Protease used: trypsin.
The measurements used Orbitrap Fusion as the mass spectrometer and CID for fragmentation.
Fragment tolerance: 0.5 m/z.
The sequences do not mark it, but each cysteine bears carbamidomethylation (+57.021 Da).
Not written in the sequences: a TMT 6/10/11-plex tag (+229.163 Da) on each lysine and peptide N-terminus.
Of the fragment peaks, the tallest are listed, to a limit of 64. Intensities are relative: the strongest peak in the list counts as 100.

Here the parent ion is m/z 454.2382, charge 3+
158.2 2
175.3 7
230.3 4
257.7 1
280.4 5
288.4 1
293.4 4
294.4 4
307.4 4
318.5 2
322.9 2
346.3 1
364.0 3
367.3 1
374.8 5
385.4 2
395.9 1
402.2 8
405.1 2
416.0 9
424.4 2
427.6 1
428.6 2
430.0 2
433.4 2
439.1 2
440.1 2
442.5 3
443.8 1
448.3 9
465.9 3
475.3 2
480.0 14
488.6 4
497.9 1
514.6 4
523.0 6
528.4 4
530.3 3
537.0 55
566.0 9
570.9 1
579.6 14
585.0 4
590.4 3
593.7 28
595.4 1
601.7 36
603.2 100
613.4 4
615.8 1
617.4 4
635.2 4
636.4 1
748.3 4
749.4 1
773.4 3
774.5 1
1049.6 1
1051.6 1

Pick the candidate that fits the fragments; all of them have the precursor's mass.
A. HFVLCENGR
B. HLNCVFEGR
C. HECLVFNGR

Best fit: A

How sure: 99%
Assignments: 175.3 = y(1); 307.4 = b(3)(2+); 318.5 = y(5)(2+); 364.0 = b(4)(2+); 374.8 = y(6)(2+); 424.4 = y(7)(2+); 448.3 = parent-H2O(3+); 585.0 = b(8)-H2O(2+); 593.7 = b(8)(2+); 613.4 = b(3); 617.4 = y(5)-H2O; 635.2 = y(5); 748.3 = y(6); 749.4 = y(6)+i